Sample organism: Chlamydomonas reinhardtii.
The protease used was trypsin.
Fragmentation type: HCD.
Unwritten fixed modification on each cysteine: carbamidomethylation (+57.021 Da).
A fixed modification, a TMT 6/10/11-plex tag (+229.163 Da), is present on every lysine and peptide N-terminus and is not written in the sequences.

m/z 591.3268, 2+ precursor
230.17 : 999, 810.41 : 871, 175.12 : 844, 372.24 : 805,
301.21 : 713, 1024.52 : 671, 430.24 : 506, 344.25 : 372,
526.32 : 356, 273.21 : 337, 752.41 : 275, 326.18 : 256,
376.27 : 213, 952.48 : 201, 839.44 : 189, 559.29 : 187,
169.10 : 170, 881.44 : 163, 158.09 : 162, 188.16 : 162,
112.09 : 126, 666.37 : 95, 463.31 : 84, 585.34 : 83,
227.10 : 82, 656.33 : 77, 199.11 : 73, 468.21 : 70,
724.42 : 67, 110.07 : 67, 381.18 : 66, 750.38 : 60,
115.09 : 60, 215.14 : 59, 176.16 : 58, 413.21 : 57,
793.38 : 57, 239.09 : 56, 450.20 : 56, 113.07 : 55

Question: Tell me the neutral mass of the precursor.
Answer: First m/z − 1.00728, then × 2: 1180.639 Da.

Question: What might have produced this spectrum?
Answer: AAPGPESPAR (secure, 99%)

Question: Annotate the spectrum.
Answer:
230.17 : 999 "whole tag", 810.41 : 871 "y8", 175.12 : 844 "y1", 372.24 : 805 "b2",
301.21 : 713 "b1", 1024.52 : 671 "n/a", 430.24 : 506 "y4", 344.25 : 372 "a2",
526.32 : 356 "b4", 273.21 : 337 "a1", 752.41 : 275 "b6", 326.18 : 256 "y3-NH3",
376.27 : 213 "n/a", 952.48 : 201 "n/a", 839.44 : 189 "b7", 559.29 : 187 "n/a",
169.10 : 170 "AP internal", 881.44 : 163 "y9", 158.09 : 162 "y1-NH3", 188.16 : 162 "n/a",
112.09 : 126 "imm. R-NH3", 666.37 : 95 "n/a", 463.31 : 84 "n/a", 585.34 : 83 "n/a",
227.10 : 82 "PE internal", 656.33 : 77 "y6", 199.11 : 73 "PE-CO internal", 468.21 : 70 "PGPES internal",
724.42 : 67 "a6", 110.07 : 67 "n/a", 381.18 : 66 "PGPE internal", 750.38 : 60 "n/a",
115.09 : 60 "n/a", 215.14 : 59 "n/a", 176.16 : 58 "n/a", 413.21 : 57 "y4-NH3",
793.38 : 57 "y8-NH3", 239.09 : 56 "n/a", 450.20 : 56 "n/a", 113.07 : 55 "n/a"

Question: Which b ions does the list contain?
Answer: b1, b2, b4, b6 and b7.

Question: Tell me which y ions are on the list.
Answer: y1, y4, y6, y8 and y9.

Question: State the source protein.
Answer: Nephrocystin 3-like N-terminal domain-containing protein (CHLRE_10g465650v5, A0A2K3DC79), residues 621 to 630.

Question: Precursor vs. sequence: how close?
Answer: Theoretical m/z 591.3274; mass error -1.1 ppm.